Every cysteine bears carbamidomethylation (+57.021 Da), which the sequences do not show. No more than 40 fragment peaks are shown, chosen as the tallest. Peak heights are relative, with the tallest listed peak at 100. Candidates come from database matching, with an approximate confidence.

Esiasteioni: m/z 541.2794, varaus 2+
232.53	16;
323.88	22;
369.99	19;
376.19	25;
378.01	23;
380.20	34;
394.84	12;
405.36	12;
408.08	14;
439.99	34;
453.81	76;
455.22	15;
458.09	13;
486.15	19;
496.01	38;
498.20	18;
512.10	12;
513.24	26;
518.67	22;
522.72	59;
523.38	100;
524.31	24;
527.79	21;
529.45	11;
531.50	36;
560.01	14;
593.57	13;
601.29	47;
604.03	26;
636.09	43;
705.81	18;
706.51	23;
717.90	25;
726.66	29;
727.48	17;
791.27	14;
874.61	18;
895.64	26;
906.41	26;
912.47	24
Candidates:
1. SVGMFIAGSGR: fairly confident
Mods: none | Chemical formula: C46H76N14O14S | Calculated monoisotopic mass: 1080.5386 Da | Explained intensity: 9% | Backbone bonds with an ion: 3 of 10 | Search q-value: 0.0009 | Source protein: Glucose-1-phosphate adenylyltransferase (C8U37_105120, A0A2T5IN24) | Organism: Trichococcus patagoniensis | Observed mass: 1080.544 Da | Residues the ladder does not order: G3-A7, G8-R11
Fragment ions:
- 376.19: y4
- 895.64: y9
- 498.20: y10++
- 706.51: b7

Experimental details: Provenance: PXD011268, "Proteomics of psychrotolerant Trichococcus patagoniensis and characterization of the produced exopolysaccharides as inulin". Organism of origin: Trichococcus patagoniensis. Recorded for this sample: strain: DSM 18806T; material: cells; treatment: growth at 0 °C; extract: French press lysate, in-gel tryptic digest; fraction: gel slice c. Protease used: trypsin. MS2 spectra: CID, acquired on LTQ Orbitrap. MS2 resolution: low (0.5 m/z tolerance).